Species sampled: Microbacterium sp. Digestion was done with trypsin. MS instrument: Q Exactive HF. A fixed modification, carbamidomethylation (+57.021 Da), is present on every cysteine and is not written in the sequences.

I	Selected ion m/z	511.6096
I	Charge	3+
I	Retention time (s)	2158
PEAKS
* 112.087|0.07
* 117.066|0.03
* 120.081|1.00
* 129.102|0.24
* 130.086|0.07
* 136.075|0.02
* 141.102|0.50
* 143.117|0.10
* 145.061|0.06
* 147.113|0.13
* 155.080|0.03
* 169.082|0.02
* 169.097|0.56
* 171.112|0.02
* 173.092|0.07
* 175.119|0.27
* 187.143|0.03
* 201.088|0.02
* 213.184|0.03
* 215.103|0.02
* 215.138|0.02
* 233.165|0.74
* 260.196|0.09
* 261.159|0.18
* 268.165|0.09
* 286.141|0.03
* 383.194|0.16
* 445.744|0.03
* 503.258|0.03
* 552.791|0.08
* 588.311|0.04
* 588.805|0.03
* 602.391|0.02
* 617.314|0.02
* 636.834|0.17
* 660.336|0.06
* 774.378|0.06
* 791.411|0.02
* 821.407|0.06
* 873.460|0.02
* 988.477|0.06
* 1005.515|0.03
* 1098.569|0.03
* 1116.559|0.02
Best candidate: IFPAVDVNASSTRR, probability 0.99
Theoretical neutral mass: 1531.8107 Da
Precursor mass error: -2.4 ppm
Intensity explained: 81%
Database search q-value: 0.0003
Precursor neutral mass: 1531.807 Da
Identified fragments:
- y1+, 175.119
- y7+, 791.411
- y8++, 445.744
- y9+, 1005.515
- y9++, 503.258
- y10++, 552.791
- y11++, 588.311
- y12++, 636.834
- b2+, 261.159
- y6-NH3+, 660.336
- y7-NH3+, 774.378
- y8-NH3+, 873.460
- y9-NH3+, 988.477
- a2+, 233.165
- internal PA-CO, 141.102
- internal AV-CO, 143.117
- internal PA, 169.097
- internal AV, 171.112
- internal VD, 215.103
- internal PAV, 268.165
- internal AVD, 286.141
- internal PAVD, 383.194
- immonium R-NH3, 112.087
- immonium F, 120.081